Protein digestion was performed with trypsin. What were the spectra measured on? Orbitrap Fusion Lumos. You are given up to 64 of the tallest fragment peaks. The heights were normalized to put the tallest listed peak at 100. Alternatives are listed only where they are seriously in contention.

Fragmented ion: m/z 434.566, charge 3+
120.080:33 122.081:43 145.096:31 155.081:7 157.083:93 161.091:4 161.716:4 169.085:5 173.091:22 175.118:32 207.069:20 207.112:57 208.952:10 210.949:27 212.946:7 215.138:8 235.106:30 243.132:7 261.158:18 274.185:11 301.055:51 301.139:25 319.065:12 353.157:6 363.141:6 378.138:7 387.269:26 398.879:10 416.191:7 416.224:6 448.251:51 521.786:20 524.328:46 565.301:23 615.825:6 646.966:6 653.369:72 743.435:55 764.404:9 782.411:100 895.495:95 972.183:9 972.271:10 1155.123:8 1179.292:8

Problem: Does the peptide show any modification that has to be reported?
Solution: Modifications to report: none.

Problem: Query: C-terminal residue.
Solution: Residue: arginine (R).

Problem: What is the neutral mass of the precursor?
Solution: That works out to 1300.676 Da: (m/z − 1.00728) × 3.

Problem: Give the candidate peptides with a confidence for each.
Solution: ATSFLEEHLVR
Est. probability: 99%

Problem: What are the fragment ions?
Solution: immonium F (120.080); a2 (145.096); b2-H2O (155.081); b2 (173.091); y1 (175.118); internal SF-CO (207.112); internal LE-CO (215.138); internal SF (235.106); internal LE (243.132); internal FL (261.158); y2 (274.185); y3 (387.269); y7++ (448.251); y8++ (521.786); y4 (524.328); y9++ (565.301); y10++ (615.825); y5 (653.369); y6-H2O (764.404); y6 (782.411); y7 (895.495)